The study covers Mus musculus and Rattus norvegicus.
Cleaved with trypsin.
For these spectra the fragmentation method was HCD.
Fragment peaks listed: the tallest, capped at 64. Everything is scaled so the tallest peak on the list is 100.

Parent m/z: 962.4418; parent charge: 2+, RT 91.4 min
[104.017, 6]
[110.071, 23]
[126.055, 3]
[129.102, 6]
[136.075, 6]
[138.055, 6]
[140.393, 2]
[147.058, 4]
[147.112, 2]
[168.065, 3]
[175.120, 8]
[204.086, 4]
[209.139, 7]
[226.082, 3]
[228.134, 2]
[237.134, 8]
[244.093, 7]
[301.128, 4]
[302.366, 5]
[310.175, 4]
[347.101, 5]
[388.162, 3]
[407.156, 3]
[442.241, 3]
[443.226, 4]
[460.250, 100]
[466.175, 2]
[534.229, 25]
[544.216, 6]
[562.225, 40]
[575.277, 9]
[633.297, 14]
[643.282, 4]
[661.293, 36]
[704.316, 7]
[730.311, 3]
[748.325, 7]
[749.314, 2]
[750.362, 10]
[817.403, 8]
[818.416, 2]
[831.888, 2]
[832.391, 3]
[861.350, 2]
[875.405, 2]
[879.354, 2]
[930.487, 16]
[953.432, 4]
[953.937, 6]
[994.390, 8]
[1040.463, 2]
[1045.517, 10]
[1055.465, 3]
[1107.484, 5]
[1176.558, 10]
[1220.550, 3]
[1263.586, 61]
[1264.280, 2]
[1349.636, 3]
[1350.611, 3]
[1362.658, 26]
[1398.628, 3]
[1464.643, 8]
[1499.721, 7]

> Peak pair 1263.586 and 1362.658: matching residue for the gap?
Between the peaks lies a gap of 99.072, matching valine (V), for which the residue mass is 99.068.

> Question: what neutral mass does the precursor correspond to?
Using (m/z − 1.00728) × 2, the mass is 1922.869 Da.

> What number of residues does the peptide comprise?
The peptide is 17 residues long.

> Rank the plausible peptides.
SSSYHVSMDLLEDPTSR - confident

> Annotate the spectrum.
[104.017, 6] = none
[110.071, 23] = immonium H
[126.055, 3] = none
[129.102, 6] = none
[136.075, 6] = immonium Y
[138.055, 6] = none
[140.393, 2] = none
[147.058, 4] = none
[147.112, 2] = none
[168.065, 3] = none
[175.120, 8] = y1
[204.086, 4] = none
[209.139, 7] = internal HV-CO
[226.082, 3] = none
[228.134, 2] = none
[237.134, 8] = internal HV
[244.093, 7] = b3-H2O
[301.128, 4] = internal YH
[302.366, 5] = none
[310.175, 4] = none
[347.101, 5] = none
[388.162, 3] = internal SYH
[407.156, 3] = b4-H2O
[442.241, 3] = y4-H2O
[443.226, 4] = y4-NH3
[460.250, 100] = y4
[466.175, 2] = none
[534.229, 25] = a5
[544.216, 6] = b5-H2O
[562.225, 40] = b5
[575.277, 9] = y5
[633.297, 14] = a6
[643.282, 4] = b6-H2O
[661.293, 36] = b6
[704.316, 7] = y6
[730.311, 3] = b7-H2O
[748.325, 7] = b7
[749.314, 2] = none
[750.362, 10] = y13 2+
[817.403, 8] = y7
[818.416, 2] = y7 isotope
[831.888, 2] = none
[832.391, 3] = none
[861.350, 2] = b8-H2O
[875.405, 2] = none
[879.354, 2] = b8
[930.487, 16] = y8
[953.432, 4] = prec-H2O 2+
[953.937, 6] = prec-NH3 2+
[994.390, 8] = b9
[1040.463, 2] = none
[1045.517, 10] = y9
[1055.465, 3] = none
[1107.484, 5] = b10
[1176.558, 10] = y10
[1220.550, 3] = b11
[1263.586, 61] = y11
[1264.280, 2] = none
[1349.636, 3] = none
[1350.611, 3] = none
[1362.658, 26] = y12
[1398.628, 3] = none
[1464.643, 8] = b13
[1499.721, 7] = y13

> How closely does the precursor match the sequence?
Theory gives m/z 962.4413; the error is then +0.5 ppm.

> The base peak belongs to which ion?
The ion y4 accounts for m/z 460.250: the last 4 residues (PTSR), charge 1+.

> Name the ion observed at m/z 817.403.
m/z 817.403 corresponds to y7, i.e. the last 7 residues (LEDPTSR), charge 1+.

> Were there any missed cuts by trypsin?
There are none.